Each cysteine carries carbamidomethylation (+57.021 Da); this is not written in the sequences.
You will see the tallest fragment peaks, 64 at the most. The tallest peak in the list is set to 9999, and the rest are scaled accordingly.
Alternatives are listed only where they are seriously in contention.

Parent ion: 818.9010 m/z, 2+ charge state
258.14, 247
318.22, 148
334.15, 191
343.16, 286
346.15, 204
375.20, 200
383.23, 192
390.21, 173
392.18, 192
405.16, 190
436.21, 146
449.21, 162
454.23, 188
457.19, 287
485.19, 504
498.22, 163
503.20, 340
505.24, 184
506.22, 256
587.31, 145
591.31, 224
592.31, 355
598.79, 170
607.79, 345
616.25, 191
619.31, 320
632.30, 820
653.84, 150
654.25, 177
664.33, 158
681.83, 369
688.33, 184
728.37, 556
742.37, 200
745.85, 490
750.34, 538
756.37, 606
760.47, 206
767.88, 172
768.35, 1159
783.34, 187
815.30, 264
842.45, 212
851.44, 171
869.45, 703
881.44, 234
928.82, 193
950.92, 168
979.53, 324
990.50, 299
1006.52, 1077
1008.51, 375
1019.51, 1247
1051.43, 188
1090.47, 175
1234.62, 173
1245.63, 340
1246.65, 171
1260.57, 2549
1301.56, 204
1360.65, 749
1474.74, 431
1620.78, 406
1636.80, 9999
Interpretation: YLDNIHLHPEEEK
Certainty: 99%
Molecular formula: C73H109N19O24
Calculated mass: 1635.7893 Da
Share of listed intensity explained: 57%
Bonds covered: 8 of 12
Taxon: Homo sapiens
Peaks accounted for:
1636.80 → precursor
768.35 → y6
1006.52 → b8
1360.65 → y11
869.45 → b7
756.37 → b6
728.37 → y12-18^2
750.34 → y6-18
485.19 → PEEE internal
745.85 → b12^2
607.79 → b10-18^2
1245.63 → y10
619.31 → b5
506.22 → b4
258.14 → y2-18
881.44 → y7
591.31 → a5
392.18 → b3
851.44 → b7-18

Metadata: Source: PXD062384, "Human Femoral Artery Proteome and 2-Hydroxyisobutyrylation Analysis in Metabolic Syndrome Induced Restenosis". Organism: Homo sapiens. Protease used: trypsin. The spectra were recorded on timsTOF Pro. Fragments with a clear isotope pattern were recalculated as singly charged ions.